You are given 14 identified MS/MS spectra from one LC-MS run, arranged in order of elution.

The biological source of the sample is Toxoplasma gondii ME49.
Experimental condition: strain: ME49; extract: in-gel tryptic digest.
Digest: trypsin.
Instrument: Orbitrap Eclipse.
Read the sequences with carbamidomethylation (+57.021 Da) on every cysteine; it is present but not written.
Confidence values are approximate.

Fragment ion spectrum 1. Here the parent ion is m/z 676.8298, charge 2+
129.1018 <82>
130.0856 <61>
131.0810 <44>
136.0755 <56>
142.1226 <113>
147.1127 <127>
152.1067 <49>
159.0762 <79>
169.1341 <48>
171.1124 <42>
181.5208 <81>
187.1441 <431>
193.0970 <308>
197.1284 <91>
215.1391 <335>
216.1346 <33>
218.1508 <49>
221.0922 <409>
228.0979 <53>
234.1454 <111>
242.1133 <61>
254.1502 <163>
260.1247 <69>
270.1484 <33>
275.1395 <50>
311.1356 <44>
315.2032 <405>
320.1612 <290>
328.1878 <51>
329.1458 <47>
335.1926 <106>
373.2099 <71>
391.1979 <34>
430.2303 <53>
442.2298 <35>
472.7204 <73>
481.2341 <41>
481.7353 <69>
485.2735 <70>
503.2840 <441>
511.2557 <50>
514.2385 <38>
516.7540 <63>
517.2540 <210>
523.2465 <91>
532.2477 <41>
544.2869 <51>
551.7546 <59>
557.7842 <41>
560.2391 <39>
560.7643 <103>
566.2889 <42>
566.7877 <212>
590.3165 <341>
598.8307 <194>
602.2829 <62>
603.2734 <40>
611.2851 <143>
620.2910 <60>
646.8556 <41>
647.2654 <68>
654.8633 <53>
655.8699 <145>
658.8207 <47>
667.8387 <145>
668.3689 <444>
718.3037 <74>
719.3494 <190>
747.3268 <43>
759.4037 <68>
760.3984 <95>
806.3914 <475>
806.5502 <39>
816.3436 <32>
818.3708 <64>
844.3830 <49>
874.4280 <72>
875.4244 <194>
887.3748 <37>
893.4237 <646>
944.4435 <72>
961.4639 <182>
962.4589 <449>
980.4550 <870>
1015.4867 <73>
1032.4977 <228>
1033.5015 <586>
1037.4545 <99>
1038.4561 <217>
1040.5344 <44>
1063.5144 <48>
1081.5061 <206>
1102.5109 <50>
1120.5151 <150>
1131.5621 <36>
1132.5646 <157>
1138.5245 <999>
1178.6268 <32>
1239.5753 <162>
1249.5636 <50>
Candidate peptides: {"LTGTSSSESPATSK": 0.99}
Modifications: none | Precursor mass error: -1.2 ppm | Bonds covered: 11 of 13
Annotation:
mz,ion
147.1127,y1
234.1454,y2
335.1926,y3
503.2840,y5
590.3165,y6
806.3914,y8
893.4237,y9
980.4550,y10
1081.5061,y11
1138.5245,y12
1239.5753,y13
620.2910,y13^2
215.1391,b2
373.2099,b4
129.1018,y1-H2O
130.0856,y1-NH3
216.1346,y2-H2O
485.2735,y5-H2O
532.2477,y11-H2O^2
1120.5151,y12-H2O
560.7643,y12-H2O^2
611.2851,y13-H2O^2
197.1284,b2-H2O
254.1502,b3-H2O
442.2298,b5-H2O
187.1441,a2
131.0810,int. TG-CO
159.0762,int. TG
242.1133,int. TGT-H2O
260.1247,int. TGT
Likely also present: GYVASDSKNDPAK (2+), giving y2 218.1508, b2 221.0922, y3 315.2032, b3 320.1612, b4 391.1979, y4 430.2303, y7 759.4037, y8 874.4280, y9 961.4639, y10 1032.4977, b10 1037.4545, y11 1131.5621

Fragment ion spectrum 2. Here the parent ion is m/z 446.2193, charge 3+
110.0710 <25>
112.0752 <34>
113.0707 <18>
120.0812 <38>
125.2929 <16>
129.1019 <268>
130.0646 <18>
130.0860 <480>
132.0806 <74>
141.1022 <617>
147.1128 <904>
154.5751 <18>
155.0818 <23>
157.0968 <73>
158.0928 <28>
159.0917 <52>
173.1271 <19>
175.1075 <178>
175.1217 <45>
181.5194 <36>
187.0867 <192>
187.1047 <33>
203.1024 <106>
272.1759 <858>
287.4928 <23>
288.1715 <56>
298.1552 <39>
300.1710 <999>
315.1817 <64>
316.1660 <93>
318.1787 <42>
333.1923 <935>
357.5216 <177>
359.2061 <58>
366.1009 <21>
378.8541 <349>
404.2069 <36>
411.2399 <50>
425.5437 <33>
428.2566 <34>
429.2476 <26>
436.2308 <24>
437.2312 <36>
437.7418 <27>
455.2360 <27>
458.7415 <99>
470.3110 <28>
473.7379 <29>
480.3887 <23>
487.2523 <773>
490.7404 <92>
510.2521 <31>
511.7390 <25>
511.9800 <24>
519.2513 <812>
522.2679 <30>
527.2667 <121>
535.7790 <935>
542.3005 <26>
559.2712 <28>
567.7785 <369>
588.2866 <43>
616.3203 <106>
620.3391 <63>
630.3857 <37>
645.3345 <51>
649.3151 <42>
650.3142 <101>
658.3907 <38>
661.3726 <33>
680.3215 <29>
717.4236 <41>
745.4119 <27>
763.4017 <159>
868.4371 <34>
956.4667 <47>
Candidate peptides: {"TTPGGSRPM[Oxidation]GGFR": 0.99}
Modifications: oxidation on M9 | Precursor mass error: +0.5 ppm | Bonds covered: 6 of 12
Annotation:
mz,ion
175.1217,y1
436.2308,y4
680.3215,y6
490.7404,y9^2
519.2513,y10^2
567.7785,y11^2
378.8541,y11^3
203.1024,b2
158.0928,y1-NH3
616.3203,y6-CH4SO
458.7415,y9-CH4SO^2
487.2523,y10-CH4SO^2
535.7790,y11-CH4SO^2
175.1075,a2
120.0812,imm. F

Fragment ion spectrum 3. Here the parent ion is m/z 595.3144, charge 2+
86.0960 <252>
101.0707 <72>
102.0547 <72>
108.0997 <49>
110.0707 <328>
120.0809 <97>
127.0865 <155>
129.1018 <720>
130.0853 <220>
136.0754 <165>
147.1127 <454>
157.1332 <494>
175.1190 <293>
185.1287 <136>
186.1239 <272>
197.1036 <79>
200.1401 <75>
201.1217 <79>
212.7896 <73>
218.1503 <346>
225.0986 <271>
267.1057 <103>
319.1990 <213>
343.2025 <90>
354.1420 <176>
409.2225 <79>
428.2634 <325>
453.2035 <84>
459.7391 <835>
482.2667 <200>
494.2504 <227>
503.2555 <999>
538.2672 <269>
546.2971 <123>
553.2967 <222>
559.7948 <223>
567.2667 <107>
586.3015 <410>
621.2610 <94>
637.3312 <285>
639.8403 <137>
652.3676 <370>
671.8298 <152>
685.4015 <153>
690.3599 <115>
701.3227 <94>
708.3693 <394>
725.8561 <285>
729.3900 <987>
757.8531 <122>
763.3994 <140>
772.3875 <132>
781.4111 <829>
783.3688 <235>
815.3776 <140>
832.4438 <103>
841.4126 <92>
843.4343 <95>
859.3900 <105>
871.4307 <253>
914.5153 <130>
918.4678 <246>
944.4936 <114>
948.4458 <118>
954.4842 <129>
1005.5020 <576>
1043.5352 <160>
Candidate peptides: {"ALSHEVAYTAK": 0.99}
Modifications: none | Precursor mass error: +0.3 ppm | Bonds covered: 10 of 10
Annotation:
mz,ion
147.1127,y1
218.1503,y2
319.1990,y3
482.2667,y4
553.2967,y5
652.3676,y6
781.4111,y7
918.4678,y8
459.7391,y8^2
1005.5020,y9
503.2555,y9^2
559.7948,y10^2
185.1287,b2
409.2225,b4
538.2672,b5
637.3312,b6
708.3693,b7
871.4307,b8
129.1018,y1-H2O
130.0853,y1-NH3
200.1401,y2-H2O
201.1217,y2-NH3
763.3994,y7-H2O
494.2504,y9-H2O^2
690.3599,b7-H2O
157.1332,a2
843.4343,a8
586.3015,p-H2O^2
197.1036,int. SH-CO
225.0986,int. SH
354.1420,int. SHE
86.0960,imm. L/I
102.0547,imm. E
110.0707,imm. H
136.0754,imm. Y

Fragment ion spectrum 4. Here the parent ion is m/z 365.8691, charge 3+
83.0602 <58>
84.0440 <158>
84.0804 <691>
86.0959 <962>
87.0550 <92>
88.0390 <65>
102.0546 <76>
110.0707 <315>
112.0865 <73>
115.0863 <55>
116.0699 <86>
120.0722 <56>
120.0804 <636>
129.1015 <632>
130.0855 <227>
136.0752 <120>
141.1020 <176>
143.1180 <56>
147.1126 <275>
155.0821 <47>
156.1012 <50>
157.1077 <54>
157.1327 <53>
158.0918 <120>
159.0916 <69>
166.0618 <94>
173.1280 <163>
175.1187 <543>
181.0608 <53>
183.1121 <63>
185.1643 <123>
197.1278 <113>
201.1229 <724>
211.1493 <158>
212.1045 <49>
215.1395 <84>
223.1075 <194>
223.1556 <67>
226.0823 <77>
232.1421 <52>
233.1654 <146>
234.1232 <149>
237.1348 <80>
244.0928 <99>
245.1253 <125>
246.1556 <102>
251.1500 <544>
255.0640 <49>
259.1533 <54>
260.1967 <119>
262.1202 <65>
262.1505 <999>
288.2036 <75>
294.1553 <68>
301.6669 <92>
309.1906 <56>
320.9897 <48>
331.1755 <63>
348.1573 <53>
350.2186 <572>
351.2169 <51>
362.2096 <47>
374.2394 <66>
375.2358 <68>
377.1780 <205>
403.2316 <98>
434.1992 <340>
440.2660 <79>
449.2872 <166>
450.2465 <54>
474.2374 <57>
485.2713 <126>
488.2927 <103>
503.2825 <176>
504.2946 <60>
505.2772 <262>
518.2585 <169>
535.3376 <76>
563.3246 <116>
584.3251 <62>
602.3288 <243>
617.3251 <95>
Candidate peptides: {"LHVVNVGDSR": 0.99}
Modifications: none | Precursor mass error: +2.0 ppm | Bonds covered: 8 of 9
Annotation:
mz,ion
175.1187,y1
262.1505,y2
377.1780,y3
434.1992,y4
251.1500,b2
350.2186,b3
449.2872,b4
563.3246,b5
157.1077,y1-H2O
158.0918,y1-NH3
245.1253,y2-NH3
223.1556,a2
535.3376,a5
450.2465,int. HVVN
86.0959,imm. L/I
87.0550,imm. N
88.0390,imm. D
110.0707,imm. H
112.0865,imm. R-NH3

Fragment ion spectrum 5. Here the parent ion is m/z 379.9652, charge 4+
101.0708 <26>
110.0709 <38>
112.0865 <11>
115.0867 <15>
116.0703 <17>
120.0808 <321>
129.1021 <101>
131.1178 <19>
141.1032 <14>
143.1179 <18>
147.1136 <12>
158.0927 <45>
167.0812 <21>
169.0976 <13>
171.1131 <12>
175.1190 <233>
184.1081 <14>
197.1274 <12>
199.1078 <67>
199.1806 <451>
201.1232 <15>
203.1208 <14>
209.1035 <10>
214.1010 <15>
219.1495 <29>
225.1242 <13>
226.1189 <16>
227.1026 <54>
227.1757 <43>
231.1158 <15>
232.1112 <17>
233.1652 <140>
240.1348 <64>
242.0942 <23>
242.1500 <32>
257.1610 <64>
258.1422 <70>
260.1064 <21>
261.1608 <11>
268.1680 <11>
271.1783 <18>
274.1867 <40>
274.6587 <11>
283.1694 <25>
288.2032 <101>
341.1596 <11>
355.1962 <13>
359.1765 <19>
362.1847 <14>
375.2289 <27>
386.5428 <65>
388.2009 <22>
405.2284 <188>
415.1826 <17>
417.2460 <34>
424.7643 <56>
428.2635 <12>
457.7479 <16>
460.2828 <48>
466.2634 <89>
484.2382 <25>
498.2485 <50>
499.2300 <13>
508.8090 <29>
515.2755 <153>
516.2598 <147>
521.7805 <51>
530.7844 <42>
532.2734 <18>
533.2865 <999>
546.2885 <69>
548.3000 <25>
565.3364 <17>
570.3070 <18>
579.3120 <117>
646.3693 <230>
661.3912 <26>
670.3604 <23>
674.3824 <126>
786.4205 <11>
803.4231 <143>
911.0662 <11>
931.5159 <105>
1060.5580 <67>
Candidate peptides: {"VFLPEKEKEEIR": 0.99}
Modifications: none | Precursor mass error: +1.3 ppm | Bonds covered: 10 of 11
Annotation:
mz,ion
175.1190,y1
288.2032,y2
417.2460,y3
546.2885,y4
674.3824,y5
803.4231,y6
931.5159,y7
466.2634,y7^2
1060.5580,y8
530.7844,y8^2
579.3120,y9^2
386.5428,y9^3
355.1962,y11^4
158.0927,y1-NH3
271.1783,y2-NH3
457.7479,y7-NH3^2
521.7805,y8-H2O^2
570.3070,y9-H2O^2
219.1495,a2
484.2382,int. PEKE
112.0865,imm. R-NH3
120.0808,imm. F

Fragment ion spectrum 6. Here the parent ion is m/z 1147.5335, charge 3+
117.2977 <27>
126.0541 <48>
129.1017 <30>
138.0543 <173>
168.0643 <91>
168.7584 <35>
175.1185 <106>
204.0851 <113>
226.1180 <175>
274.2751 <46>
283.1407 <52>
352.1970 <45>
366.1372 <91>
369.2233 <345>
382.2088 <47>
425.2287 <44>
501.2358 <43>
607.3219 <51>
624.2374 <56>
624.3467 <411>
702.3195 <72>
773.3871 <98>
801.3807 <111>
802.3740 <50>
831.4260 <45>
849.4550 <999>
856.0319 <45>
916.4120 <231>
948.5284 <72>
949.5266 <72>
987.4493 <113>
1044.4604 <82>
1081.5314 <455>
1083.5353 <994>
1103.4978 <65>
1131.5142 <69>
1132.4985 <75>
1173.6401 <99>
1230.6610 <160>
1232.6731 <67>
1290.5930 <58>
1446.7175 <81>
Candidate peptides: {"RSQESNVDAGSGTSTNEGGGTSEGPQVPQSGIPPR": 0.90}
Modifications: none | Precursor mass error: -1.4 ppm | Bonds covered: 10 of 34
Annotation:
mz,ion
175.1185,y1
369.2233,y3
1232.6731,y12
501.2358,b4
702.3195,b6
801.3807,b7
916.4120,b8
987.4493,b9
1044.4604,b10
1131.5142,b11
352.1970,y3-NH3
773.3871,a7
283.1407,int. GPQ
382.2088,int. GPQV

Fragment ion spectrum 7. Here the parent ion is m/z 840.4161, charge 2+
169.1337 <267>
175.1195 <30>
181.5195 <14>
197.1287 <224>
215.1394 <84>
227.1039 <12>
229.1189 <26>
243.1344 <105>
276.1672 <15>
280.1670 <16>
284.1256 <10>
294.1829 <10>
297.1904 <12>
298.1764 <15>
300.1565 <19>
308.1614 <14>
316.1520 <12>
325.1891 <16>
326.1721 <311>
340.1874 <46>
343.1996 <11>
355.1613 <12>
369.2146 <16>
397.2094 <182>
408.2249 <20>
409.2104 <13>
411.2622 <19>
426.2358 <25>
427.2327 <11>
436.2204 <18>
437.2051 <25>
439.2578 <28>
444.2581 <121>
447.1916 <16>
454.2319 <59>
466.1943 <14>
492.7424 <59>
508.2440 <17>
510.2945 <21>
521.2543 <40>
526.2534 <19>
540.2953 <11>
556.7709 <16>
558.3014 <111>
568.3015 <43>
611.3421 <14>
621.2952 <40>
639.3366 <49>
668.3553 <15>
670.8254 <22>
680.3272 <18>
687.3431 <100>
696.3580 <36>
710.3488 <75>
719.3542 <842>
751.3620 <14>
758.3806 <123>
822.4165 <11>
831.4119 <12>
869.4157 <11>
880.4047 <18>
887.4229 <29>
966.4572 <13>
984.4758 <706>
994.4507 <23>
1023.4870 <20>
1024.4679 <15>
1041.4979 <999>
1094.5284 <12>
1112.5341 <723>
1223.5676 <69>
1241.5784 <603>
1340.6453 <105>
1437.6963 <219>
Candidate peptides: {"LEPVEAGPEAENPATR": 0.99}
Modifications: none | Precursor mass error: +0.8 ppm | Bonds covered: 13 of 15
Annotation:
mz,ion
175.1195,y1
276.1672,y2
444.2581,y4
558.3014,y5
687.3431,y6
758.3806,y7
887.4229,y8
984.4758,y9
492.7424,y9^2
1041.4979,y10
521.2543,y10^2
1112.5341,y11
556.7709,y11^2
1241.5784,y12
621.2952,y12^2
1340.6453,y13
670.8254,y13^2
1437.6963,y14
719.3542,y14^2
243.1344,b2
340.1874,b3
439.2578,b4
568.3015,b5
639.3366,b6
696.3580,b7
427.2327,y4-NH3
540.2953,y5-H2O
869.4157,y8-H2O
966.4572,y9-H2O
1023.4870,y10-H2O
1024.4679,y10-NH3
1094.5284,y11-H2O
1223.5676,y12-H2O
710.3488,y14-H2O^2
215.1394,a2
411.2622,a4
611.3421,a6
831.4119,p-H2O^2
169.1337,int. PV-CO
197.1287,int. PV
227.1039,int. EP
229.1189,int. VE
284.1256,int. GPE
300.1565,int. VEA
308.1614,int. EPV-H2O
326.1721,int. EPV
355.1613,int. EAGP
397.2094,int. PVEA
454.2319,int. PVEAG

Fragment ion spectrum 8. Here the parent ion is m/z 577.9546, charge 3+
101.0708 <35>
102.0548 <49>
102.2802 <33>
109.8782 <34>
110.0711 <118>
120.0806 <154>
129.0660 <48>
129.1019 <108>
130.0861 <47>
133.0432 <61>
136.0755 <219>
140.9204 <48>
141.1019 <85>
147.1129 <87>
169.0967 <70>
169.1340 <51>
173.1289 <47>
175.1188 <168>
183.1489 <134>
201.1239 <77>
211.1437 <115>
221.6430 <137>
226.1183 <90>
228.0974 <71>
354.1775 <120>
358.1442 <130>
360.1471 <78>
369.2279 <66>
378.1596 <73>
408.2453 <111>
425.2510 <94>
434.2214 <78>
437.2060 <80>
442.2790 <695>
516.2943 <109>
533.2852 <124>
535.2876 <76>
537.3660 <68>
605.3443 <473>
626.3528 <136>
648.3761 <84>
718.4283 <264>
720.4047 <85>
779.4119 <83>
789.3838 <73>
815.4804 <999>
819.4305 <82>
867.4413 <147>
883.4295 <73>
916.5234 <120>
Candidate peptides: {"GSTGCPAGQTPLYPAVR": 0.90}
Modifications: only the fixed ones | Precursor mass error: +0.6 ppm | Bonds covered: 6 of 16
Annotation:
mz,ion
175.1188,y1
442.2790,y4
221.6430,y4^2
605.3443,y5
718.4283,y6
815.4804,y7
408.2453,y7^2
916.5234,y8
425.2510,y4-NH3
626.3528,y12-H2O^2
228.0974,b3-H2O
129.0660,int. AG
141.1019,int. PA-CO
169.0967,int. PA
183.1489,int. PL-CO
211.1437,int. PL
226.1183,int. PAG
354.1775,int. PAGQ
101.0708,imm. Q
133.0432,imm. C(cam)
136.0755,imm. Y

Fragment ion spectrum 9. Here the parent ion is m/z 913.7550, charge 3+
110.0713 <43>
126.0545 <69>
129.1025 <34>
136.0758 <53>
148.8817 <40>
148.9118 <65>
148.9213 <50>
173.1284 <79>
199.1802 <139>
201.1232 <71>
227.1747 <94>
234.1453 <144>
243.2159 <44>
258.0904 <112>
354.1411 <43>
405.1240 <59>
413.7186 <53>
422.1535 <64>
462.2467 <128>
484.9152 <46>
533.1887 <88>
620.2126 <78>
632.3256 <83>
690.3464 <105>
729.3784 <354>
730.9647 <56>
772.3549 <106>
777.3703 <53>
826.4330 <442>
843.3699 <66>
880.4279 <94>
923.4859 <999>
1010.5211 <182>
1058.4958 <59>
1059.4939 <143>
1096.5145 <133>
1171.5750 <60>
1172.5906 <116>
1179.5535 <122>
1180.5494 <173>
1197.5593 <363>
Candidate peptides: {"LLENLCHSETPCM[Oxidation]QSPPPPVSDSK": 0.90}
Modifications: oxidation on M13 | Precursor mass error: +3.0 ppm | Bonds covered: 10 of 23
Annotation:
mz,ion
234.1453,y2
632.3256,y6
729.3784,y7
826.4330,y8
413.7186,y8^2
923.4859,y9
462.2467,y9^2
1010.5211,y10
227.1747,b2
880.4279,b7
1096.5145,b9
1197.5593,b10
129.1025,y1-H2O
1179.5535,b10-H2O
199.1802,a2
258.0904,int. PC
354.1411,int. HSE
405.1240,int. PCM[Oxidation]
533.1887,int. PCM[Oxidation]Q
110.0713,imm. H
1180.5494,b10-H2O 13C

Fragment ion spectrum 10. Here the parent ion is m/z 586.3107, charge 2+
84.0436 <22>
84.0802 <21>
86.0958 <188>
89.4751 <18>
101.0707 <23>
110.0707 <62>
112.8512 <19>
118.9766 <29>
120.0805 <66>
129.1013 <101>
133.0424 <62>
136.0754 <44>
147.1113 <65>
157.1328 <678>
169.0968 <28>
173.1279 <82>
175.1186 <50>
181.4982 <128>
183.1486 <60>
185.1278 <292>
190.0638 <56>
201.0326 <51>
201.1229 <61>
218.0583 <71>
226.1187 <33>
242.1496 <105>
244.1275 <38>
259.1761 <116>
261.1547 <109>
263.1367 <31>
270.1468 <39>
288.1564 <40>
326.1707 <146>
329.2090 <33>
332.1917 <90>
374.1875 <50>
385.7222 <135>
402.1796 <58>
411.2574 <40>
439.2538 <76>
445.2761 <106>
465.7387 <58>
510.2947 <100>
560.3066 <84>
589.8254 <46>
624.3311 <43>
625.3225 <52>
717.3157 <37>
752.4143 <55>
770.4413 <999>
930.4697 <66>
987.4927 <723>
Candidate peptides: {"AIGCPLDLANK": 0.99}
Modifications: only the fixed ones | Precursor mass error: +0.1 ppm | Bonds covered: 8 of 10
Annotation:
mz,ion
147.1113,y1
261.1547,y2
332.1917,y3
445.2761,y4
560.3066,y5
770.4413,y7
385.7222,y7^2
930.4697,y8
465.7387,y8^2
987.4927,y9
185.1278,b2
242.1496,b3
402.1796,b4
129.1013,y1-H2O
244.1275,y2-NH3
157.1328,a2
374.1875,a4
190.0638,int. GC-CO
218.0583,int. GC
326.1707,int. PLD
439.2538,int. PLDL
510.2947,int. PLDLA
624.3311,int. PLDLAN
84.0802,imm. K-NH3
86.0958,imm. L/I
133.0424,imm. C(cam)

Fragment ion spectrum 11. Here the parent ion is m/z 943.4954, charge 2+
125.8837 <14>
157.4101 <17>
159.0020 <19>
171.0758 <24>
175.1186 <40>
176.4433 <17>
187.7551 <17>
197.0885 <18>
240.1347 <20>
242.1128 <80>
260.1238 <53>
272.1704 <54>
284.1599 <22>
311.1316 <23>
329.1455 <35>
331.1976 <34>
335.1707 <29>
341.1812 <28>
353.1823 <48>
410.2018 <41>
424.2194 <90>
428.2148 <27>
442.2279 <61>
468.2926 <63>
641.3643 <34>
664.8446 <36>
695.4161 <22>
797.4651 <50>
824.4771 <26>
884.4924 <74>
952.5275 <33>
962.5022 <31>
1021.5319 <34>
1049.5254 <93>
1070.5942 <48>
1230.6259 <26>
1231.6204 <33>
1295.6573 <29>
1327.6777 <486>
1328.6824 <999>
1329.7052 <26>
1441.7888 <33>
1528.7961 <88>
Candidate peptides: {"TSAVSIPCSVSPQLQGVR": 0.90}
Modifications: only the fixed ones | Precursor mass error: +1.9 ppm | Bonds covered: 7 of 17
Annotation:
mz,ion
175.1186,y1
797.4651,y7
884.4924,y8
1070.5942,y10
1230.6259,y11
1327.6777,y12
260.1238,b3
171.0758,b2-H2O
242.1128,b3-H2O
341.1812,b4-H2O
428.2148,b5-H2O
284.1599,int. VSP
1231.6204,y11 13C

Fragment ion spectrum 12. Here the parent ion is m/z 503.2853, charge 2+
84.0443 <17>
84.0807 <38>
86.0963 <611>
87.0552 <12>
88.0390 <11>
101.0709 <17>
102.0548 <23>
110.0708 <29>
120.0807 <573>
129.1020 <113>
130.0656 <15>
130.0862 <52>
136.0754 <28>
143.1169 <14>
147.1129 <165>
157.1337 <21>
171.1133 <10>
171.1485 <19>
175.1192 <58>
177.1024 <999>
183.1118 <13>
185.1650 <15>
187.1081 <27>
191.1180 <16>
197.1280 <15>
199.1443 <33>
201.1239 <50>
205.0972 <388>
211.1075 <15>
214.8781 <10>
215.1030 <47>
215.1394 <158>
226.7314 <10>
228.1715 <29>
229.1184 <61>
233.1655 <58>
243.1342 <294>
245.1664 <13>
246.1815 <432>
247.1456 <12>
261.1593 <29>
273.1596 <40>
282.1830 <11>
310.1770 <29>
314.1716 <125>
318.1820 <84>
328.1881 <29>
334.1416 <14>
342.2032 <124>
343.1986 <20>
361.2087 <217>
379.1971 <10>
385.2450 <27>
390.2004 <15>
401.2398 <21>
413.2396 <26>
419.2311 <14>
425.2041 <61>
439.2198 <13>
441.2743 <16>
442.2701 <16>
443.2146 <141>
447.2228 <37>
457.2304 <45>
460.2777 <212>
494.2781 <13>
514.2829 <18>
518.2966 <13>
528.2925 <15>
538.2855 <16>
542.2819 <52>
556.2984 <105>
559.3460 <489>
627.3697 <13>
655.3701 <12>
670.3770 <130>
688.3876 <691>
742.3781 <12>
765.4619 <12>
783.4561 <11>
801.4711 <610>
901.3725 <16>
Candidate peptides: {"GFLEVVDVK": 0.99}
Modifications: none | Precursor mass error: +1.8 ppm | Bonds covered: 7 of 8
Annotation:
mz,ion
147.1129,y1
246.1815,y2
361.2087,y3
460.2777,y4
559.3460,y5
688.3876,y6
801.4711,y7
401.2398,y7^2
205.0972,b2
318.1820,b3
447.2228,b4
129.1020,y1-H2O
130.0862,y1-NH3
228.1715,y2-H2O
343.1986,y3-H2O
442.2701,y4-H2O
670.3770,y6-H2O
783.4561,y7-H2O
742.3781,b7-H2O
177.1024,a2
419.2311,a4
494.2781,p-H2O^2
171.1485,int. VV-CO
187.1081,int. VD-CO
199.1443,int. VV
201.1239,int. EV-CO
211.1075,int. EV-H2O
215.1030,int. VD
215.1394,int. LE-CO
229.1184,int. EV
233.1655,int. FL-CO
243.1342,int. LE
261.1593,int. FL
310.1770,int. EVV-H2O
314.1716,int. VVD
328.1881,int. EVV
342.2032,int. LEV
390.2004,int. FLE
413.2396,int. VVDV
441.2743,int. LEVV
443.2146,int. EVVD
84.0443,imm. E-H2O
84.0807,imm. K-NH3
86.0963,imm. L/I
88.0390,imm. D
102.0548,imm. E
120.0807,imm. F

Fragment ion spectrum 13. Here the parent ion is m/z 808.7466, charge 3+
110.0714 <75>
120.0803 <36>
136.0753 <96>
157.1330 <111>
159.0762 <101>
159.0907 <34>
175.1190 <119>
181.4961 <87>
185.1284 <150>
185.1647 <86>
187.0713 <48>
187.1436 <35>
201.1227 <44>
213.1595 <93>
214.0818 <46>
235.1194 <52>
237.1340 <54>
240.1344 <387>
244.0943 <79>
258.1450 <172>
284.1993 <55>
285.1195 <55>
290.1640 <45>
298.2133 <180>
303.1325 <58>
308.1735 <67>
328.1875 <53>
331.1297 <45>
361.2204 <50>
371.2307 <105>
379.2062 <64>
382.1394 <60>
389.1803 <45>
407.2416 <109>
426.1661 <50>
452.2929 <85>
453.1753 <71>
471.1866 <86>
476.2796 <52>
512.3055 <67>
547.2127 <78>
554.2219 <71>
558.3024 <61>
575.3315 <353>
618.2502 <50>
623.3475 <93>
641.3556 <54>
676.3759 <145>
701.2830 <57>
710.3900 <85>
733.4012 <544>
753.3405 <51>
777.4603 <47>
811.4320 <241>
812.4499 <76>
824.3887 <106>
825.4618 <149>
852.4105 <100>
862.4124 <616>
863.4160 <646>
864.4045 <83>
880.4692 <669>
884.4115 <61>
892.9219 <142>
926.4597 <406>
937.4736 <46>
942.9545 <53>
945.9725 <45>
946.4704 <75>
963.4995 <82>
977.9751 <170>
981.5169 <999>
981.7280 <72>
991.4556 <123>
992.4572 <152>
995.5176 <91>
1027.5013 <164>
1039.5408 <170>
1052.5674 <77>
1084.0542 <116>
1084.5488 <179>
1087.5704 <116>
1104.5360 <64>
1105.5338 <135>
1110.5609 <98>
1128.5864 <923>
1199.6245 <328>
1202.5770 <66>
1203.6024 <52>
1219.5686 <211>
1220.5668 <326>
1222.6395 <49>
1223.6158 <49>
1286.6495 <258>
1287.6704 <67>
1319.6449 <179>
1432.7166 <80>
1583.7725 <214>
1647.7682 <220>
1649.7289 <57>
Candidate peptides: {"ASVLVAVHPSNM[Oxidation]YLDTSFSTLR": 0.99}
Modifications: oxidation on M12 | Precursor mass error: +1.0 ppm | Bonds covered: 14 of 21
Annotation:
mz,ion
175.1190,y1
476.2796,y4
623.3475,y5
710.3900,y6
811.4320,y7
926.4597,y8
1039.5408,y9
1647.7682,y14
824.3887,y14^2
892.9219,y15^2
977.9751,y17^2
1027.5013,y18^2
1084.0542,y19^2
159.0762,b2
258.1450,b3
371.2307,b4
777.4603,b8
1222.6395,b12
1583.7725,y14-CH4SO
884.4115,y15-NH3^2
945.9725,y17-CH4SO^2
240.1344,b3-H2O
452.2929,b5-H2O
284.1993,int. LVA
308.1735,int. AVH
407.2416,int. VAVH
110.0714,imm. H
120.0803,imm. F
136.0753,imm. Y
946.4704,y17-CH4SO^2 13C
1084.5488,y19^2 13C
Likely also present: ADGSSAFTFGTPVGFR (2+), giving b2 187.0713, b3 244.0943, y3 379.2062, y5 575.3315, y6 676.3759, y7 733.4012, y8 880.4692, y9 981.5169, y10 1128.5864, y11 1199.6245, y12 1286.6495

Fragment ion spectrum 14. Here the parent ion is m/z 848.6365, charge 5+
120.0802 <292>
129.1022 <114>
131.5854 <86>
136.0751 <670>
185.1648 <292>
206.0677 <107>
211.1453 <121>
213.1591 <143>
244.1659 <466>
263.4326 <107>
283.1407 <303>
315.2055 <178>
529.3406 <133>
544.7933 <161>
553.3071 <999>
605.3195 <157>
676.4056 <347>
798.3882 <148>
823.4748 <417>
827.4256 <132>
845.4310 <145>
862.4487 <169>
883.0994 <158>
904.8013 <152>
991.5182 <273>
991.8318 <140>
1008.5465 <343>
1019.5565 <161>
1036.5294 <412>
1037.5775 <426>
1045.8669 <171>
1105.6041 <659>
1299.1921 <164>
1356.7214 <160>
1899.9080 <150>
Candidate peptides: {"VITPFHQTLPGYGKDAFKPLEQELM[Oxidation]GGYPGQFFTLAPK": 0.90}
Modifications: oxidation on M25 | Precursor mass error: -2.1 ppm | Bonds covered: 12 of 37
Annotation:
mz,ion
244.1659,y2
315.2055,y3
529.3406,y5
676.4056,y6
823.4748,y7
1008.5465,y9
1105.6041,y10
553.3071,y10^2
1899.9080,y17
862.4487,y23^3
213.1591,b2
1037.5775,b9
1299.1921,b23^2
129.1022,y1-H2O
991.5182,y9-NH3
544.7933,y10-NH3^2
1019.5565,b9-H2O
185.1648,a2
211.1453,int. LP
283.1407,int. PGQ
120.0802,imm. F
136.0751,imm. Y